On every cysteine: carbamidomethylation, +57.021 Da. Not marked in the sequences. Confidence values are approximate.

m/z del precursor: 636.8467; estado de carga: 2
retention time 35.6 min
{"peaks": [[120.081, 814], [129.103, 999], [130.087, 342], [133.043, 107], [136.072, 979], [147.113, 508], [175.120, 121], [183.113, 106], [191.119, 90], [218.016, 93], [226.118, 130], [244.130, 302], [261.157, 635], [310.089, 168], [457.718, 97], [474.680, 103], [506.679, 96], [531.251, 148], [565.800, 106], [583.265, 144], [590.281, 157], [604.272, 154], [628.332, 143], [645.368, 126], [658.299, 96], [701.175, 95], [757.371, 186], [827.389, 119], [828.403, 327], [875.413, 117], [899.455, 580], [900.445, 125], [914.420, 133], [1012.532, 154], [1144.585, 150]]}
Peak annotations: 129.10 -> y1-H2O, 130.09 -> y1-NH3, 147.11 -> y1, 244.13 -> y2-NH3, 261.16 -> y2, 628.33 -> p-NH3²⁺, 658.30 -> b6, 757.37 -> b7, 828.40 -> b8, 899.46 -> b9, 1012.53 -> b10, 1144.59 -> y11
Interpretation: KGDDELVAAINK
Confidence in the match: 0.99
Modified residues: none; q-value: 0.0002; Protein match: FliY, amino acid ABC transporter, periplasmic amino acid-binding protein (fliY, Q578H0); Position in protein: 221-232; Organism: Brucella abortus; Residues the ladder does not order: G2-L6

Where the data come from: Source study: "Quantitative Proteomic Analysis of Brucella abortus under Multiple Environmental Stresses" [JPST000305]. The sample was sourced from Brucella abortus. Protease for the digest: trypsin. Run on Q Exactive.